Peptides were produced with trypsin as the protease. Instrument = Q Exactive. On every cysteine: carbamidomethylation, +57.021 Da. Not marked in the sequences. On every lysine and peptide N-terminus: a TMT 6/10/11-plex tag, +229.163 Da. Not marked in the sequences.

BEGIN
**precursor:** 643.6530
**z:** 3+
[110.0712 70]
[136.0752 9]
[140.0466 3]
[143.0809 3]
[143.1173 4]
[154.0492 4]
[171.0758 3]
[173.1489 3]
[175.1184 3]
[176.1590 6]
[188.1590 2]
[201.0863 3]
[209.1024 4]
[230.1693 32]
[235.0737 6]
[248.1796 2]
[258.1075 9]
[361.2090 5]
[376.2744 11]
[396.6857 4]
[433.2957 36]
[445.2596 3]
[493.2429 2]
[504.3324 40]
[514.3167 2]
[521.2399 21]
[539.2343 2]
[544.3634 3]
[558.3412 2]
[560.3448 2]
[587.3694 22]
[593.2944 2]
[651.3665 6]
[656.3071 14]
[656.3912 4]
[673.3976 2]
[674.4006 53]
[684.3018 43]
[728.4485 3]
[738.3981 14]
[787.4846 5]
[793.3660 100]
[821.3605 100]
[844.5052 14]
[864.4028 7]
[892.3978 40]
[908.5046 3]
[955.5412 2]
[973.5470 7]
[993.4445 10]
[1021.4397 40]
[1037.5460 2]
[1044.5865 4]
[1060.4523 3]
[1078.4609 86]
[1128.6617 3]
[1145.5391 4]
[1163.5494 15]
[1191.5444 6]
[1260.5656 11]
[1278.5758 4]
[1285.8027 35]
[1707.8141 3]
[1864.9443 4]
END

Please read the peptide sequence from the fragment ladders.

Taking the precursor at m/z 643.6530 with its charge of 3+, we get a neutral mass of 1927.937 Da.

y series, reading in from the C-terminus, initial value water plus a proton (19.018):
y1 376.2744: +357.2566 = K(+229.16)
y2 433.2957: +57.0213 = G
y3 504.3324: +71.0367 = A
y4 651.3665: +147.0341 = M(+15.99)
y5 738.3981: +87.0316 = S
y7 908.5046: +170.1065 = a gap (could be A + V, or G + L/I, in either order)
y8 1037.5460: +129.0414 = E
From the final y ion to the whole peptide (MH+): 891.40 = residues not identified by this step

b ions: N-terminus first, starting mass one proton (1.007):
b1 361.2090: +360.2017 = M with the terminal +229.16
b2 521.2399: +160.0309 = C(+57.02)
b3 684.3018: +163.0619 = Y
b4 821.3605: +137.0587 = H
b5 892.3978: +71.0373 = A
b6 1021.4397: +129.0419 = E
b7 1078.4609: +57.0212 = G
b8 1191.5444: +113.0835 = L/I
b9 1278.5758: +87.0314 = S

Peptide matched to the spectrum: MCYHAEGISM[+15.9949]AGK, computed mass 1927.936 Da. The steps do not tell L from I, so the letters chosen there are not shown by the ladders.

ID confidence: 99%
Identified fragments:
793.3660,a4
821.3605,b4
1078.4609,b7
110.0712,H immonium
674.4006,y5-CH4SO
684.3018,b3
504.3324,y3
1021.4397,b6
892.3978,b5
433.2957,y2
230.1693,intact tag
587.3694,y4-CH4SO
521.2399,b2
1163.5494,a8
656.3071,a3
844.5052,y7-CH4SO
738.3981,y5
376.2744,y1
1260.5656,b9-H2O
993.4445,a6
258.1075,int(AEG)
136.0752,Y immonium
864.4028,a5
973.5470,y8-CH4SO
1191.5444,b8
651.3665,y4
235.0737,int(SM[+15.9949])
787.4846,y6-CH4SO
361.2090,b1
209.1024,int(HA)
1044.5865,y9-CH4SO
1278.5758,b9
908.5046,y7
201.0863,int(AE)
1060.4523,b7-H2O
493.2429,a2
1037.5460,y8